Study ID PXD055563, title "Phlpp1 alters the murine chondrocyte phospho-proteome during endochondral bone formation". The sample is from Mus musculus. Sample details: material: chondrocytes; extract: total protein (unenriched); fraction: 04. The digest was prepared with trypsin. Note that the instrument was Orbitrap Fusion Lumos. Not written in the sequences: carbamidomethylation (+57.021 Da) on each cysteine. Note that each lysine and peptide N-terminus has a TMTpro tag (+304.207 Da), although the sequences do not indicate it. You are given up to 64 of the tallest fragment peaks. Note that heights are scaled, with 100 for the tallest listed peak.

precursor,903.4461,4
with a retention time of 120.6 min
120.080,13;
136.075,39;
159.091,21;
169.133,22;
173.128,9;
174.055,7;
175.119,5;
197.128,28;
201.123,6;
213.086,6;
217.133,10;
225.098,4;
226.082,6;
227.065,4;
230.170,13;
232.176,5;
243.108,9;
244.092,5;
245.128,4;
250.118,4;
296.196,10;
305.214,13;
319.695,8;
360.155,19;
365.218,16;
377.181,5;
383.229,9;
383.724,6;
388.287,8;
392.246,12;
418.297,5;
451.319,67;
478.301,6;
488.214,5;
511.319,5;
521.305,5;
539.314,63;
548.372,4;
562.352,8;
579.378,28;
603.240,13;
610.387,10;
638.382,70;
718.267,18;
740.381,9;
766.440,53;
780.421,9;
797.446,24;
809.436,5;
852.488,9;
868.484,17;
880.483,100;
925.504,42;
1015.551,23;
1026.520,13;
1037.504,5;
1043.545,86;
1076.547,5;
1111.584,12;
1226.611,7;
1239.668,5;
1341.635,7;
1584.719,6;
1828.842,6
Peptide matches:
  SFVQNYPVVSIEDPFDQDDWGAW(diox)QK, 0.90
Calculated monoisotopic mass: 3609.7549 Da | Bond coverage: 17 of 24 | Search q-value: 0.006 | From protein: Alpha-enolase (Eno1, P17182) | Location: 282-306 | Taxon: Mus musculus
Fragment ions:
- 120.080: F immonium
- 136.075: Y immonium
- 159.091: W immonium
- 169.133: internal-PV-CO
- 173.128: internal-SI-CO
- 197.128: internal-PV
- 201.123: internal-SI
- 213.086: internal-DP
- 217.133: internal-PF-CO
- 243.108: internal-QN
- 244.092: internal-DQ
- 245.128: internal-PF
- 296.196: internal-PVV
- 305.214: tag ion
- 360.155: internal-DPF
- 383.229: internal-PVVS
- 392.246: b1
- 451.319: y1
- 488.214: internal-PFDQ
- 511.319: a2
- 521.305: b2-H2O
- 539.314: b2
- 562.352: y2-NH3
- 579.378: y2
- 603.240: internal-PFDQD
- 610.387: a3
- 638.382: b3
- 718.267: internal-PFDQDD
- 766.440: b4
- 780.421: y3-NH3
- 797.446: y3
- 852.488: a5
- 868.484: y4
- 880.483: b5
- 925.504: y5
- 1015.551: a6
- 1026.520: b6-NH3
- 1043.545: b6
- 1111.584: y6
- 1226.611: y7
- 1239.668: b8
- 1341.635: y8
- 1584.719: y10
- 1828.842: y12